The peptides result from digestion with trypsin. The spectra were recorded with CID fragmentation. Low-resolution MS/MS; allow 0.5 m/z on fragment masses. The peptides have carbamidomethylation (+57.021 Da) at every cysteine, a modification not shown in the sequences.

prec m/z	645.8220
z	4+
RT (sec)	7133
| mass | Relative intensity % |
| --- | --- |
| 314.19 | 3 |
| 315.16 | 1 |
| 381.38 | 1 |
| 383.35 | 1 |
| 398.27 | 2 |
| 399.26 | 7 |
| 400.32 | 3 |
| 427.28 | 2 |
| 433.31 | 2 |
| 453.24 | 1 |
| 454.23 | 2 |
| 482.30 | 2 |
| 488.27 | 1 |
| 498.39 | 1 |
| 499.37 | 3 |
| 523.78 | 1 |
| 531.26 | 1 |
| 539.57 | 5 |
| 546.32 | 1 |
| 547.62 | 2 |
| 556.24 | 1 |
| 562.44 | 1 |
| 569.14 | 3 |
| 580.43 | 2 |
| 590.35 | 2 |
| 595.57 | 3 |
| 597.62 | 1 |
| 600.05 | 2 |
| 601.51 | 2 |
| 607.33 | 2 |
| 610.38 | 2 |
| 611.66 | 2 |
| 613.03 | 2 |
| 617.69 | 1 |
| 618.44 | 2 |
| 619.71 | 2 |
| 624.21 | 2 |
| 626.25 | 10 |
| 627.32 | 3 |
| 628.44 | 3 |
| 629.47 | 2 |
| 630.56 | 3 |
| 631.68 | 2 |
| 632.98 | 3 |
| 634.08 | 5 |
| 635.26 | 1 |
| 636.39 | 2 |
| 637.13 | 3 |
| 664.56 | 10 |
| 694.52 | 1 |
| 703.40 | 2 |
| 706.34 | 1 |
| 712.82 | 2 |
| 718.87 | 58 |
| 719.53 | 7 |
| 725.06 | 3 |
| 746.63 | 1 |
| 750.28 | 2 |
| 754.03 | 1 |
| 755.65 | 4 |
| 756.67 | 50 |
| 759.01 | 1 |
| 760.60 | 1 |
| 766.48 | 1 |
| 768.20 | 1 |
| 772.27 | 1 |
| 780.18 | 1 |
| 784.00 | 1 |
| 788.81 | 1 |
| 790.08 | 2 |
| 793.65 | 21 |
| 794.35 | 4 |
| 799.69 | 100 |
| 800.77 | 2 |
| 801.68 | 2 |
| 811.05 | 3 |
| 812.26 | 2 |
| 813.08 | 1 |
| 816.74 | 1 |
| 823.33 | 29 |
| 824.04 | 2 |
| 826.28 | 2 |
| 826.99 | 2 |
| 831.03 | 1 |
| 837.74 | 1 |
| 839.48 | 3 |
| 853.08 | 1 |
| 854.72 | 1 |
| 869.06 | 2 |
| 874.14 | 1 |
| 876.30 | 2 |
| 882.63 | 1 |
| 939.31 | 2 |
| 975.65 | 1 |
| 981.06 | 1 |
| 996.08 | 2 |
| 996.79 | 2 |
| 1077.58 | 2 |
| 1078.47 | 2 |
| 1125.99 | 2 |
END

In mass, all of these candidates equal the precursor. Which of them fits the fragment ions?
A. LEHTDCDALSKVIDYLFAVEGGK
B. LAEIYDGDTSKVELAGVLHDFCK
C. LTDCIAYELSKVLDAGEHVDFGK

(B)

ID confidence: confident
Labelled peaks:
mz,ion
799.69,y_21+++
718.87,y_19+++
756.67,y_20+++
626.25,y_17+++
664.56,y_18+++
569.14,y_4
314.19,b_3
1077.58,y_19++
454.23,y_3
996.08,y_18++